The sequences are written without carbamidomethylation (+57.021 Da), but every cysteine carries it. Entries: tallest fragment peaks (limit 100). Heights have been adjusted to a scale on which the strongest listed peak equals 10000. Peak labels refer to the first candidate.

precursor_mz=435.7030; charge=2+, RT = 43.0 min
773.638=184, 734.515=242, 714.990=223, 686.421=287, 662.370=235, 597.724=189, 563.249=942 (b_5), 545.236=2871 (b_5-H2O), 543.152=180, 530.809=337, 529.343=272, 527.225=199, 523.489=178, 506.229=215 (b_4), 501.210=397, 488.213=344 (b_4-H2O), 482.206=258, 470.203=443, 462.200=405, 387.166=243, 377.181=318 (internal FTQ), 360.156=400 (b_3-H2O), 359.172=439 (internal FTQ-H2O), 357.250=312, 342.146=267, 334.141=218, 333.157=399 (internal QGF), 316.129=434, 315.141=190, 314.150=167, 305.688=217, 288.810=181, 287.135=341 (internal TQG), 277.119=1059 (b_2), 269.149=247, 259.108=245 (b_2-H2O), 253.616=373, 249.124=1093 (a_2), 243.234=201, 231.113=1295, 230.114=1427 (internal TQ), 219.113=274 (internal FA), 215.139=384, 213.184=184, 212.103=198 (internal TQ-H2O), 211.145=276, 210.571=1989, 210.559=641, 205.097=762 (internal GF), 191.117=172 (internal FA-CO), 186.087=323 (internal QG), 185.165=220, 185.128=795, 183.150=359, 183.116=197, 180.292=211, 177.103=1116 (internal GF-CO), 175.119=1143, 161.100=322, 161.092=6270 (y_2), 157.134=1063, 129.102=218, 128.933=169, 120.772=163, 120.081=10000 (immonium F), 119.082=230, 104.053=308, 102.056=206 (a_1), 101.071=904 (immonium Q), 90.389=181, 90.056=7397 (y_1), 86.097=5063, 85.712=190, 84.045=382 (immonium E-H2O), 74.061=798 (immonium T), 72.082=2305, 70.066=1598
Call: EFTQGFAA
Posterior probability: 98%
Mods: none | Elemental formula: C40H55N9O13 | Bond coverage: 5 of 7 | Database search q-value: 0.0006 | Protein match: ATP synthase subunit alpha (atpA, P27179) | Location: 496-503 | Residues whose order the peaks leave open: E1-F2, T3-Q4

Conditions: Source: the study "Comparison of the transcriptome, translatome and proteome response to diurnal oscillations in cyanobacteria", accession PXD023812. Species sampled: Synechocystis sp. PCC 6803 substr. GT-I. Recorded for this sample: strain: PCC 6803 substrain GT-I; material: cells; medium: BG-11; setting: turbidostat photobioreactor, artificial day-night light regime, 7% CO2. Protein cleavage by trypsin. Which instrument and fragmentation? Q Exactive HF and HCD.